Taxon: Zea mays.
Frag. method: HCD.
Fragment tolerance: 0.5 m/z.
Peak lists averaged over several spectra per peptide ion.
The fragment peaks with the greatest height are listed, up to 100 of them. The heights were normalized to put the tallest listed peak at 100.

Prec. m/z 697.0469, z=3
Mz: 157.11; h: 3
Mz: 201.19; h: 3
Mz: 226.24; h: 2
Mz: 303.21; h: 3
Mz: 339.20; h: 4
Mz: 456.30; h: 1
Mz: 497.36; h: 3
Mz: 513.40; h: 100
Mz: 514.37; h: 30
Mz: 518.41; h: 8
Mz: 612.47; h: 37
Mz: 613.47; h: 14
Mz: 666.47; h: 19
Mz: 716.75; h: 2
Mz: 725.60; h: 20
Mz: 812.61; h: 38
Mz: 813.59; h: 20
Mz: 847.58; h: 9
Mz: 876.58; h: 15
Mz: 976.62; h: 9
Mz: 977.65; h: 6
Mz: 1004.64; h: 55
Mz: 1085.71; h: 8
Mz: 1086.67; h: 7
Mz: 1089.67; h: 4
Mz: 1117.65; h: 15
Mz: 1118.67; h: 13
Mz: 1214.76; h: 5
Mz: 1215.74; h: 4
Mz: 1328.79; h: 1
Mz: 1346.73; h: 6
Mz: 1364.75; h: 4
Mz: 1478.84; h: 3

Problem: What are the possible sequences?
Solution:
- RPTYFPIELC[+57.0215]SLVPLQR - very strong

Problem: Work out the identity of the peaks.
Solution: 303.21 y2 +QR, 513.40 y4 +PL, 612.47 y5 +V, 725.60 y6 +L, 812.61 y7 +S, 1085.71 y9 +LC[+57.0215], 1214.76 y10 +E, 518.41 b4, 1004.64 b8, 1117.65 b9 +L, 1364.75 b11 +C[+57.0215]S, 157.11 y1-H2O, 1346.73 b11-H2O, 226.24 a2, 847.58 a7, 976.62 a8, 1089.67 a9, 514.37 y4 M+1, 613.47 y5 M+1, 813.59 y7 M+1, 1086.67 y9 M+1, 1118.67 b9 M+1, 1215.74 y10 M+1

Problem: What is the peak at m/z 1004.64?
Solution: For m/z 1004.64, the assignment is b8: the first 8 residues (RPTYFPIE), charge 1+.

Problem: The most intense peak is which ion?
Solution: The peak at m/z 513.40 is y4: the last 4 residues (PLQR), charge 1+.

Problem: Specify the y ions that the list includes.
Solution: y2, y4, y5, y6, y7, y9 and y10.

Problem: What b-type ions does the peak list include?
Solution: b4, b8, b9 and b11.